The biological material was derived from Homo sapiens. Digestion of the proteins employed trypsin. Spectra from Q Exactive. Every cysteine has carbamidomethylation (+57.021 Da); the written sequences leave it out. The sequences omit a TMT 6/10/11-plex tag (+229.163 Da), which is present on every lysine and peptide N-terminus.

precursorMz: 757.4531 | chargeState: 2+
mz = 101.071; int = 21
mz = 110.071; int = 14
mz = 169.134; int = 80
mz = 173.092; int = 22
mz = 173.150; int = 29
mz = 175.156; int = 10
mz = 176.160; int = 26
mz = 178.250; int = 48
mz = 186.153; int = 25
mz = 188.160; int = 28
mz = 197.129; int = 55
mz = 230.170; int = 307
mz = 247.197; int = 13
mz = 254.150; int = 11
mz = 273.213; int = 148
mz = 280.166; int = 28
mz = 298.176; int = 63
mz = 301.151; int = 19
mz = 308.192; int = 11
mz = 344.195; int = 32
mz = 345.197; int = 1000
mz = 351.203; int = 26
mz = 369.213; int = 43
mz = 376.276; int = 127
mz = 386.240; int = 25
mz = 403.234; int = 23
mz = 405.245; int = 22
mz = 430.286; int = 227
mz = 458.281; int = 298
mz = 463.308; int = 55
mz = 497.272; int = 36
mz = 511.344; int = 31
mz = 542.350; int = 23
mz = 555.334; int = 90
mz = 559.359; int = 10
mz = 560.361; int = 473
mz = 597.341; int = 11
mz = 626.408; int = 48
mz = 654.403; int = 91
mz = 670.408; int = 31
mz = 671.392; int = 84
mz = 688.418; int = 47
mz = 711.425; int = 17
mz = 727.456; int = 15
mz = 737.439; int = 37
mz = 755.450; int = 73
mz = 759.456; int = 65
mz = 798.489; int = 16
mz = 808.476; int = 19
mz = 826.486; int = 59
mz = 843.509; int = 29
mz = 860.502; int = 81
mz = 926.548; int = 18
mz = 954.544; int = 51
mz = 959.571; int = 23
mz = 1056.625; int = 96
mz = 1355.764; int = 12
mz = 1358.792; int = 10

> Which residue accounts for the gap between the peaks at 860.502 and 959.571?
gap=99.069; residue=valine (V); residue mass=99.068

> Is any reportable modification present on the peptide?
No modifications to list.

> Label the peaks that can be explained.
imm. Q 101.071; internal PV-28 169.134; internal TA 173.092; internal PV 197.129; tag ion 230.170; internal PVT-18 280.166; internal PVT 298.176; internal TAQ 301.151; b1 345.197; internal PVTA 369.213; y1 376.276; a2 430.286; b2 458.281; y2 463.308; internal PVTAQ 497.272; y3-18 542.350; b3 555.334; y3 560.361; a4 626.408; b4 654.403; y4-18 670.408; y4-17 671.392; y4 688.418; a5 727.456; b5-18 737.439; b5 755.450; y5 759.456; a6 798.489; b6-18 808.476; b6 826.486; y6 860.502; a7 926.548; b7 954.544; y7 959.571; y8 1056.625

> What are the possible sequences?
DIPVTAQPSK
Conf.: 0.99

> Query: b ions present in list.
b1, b2, b3, b4, b5, b6 and b7.

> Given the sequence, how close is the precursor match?
The calculated m/z equals 757.4531; accordingly, the error equals -0.1 ppm.

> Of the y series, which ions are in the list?
y1, y2, y3, y4, y5, y6, y7 and y8.

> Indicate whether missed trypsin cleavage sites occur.
None were missed.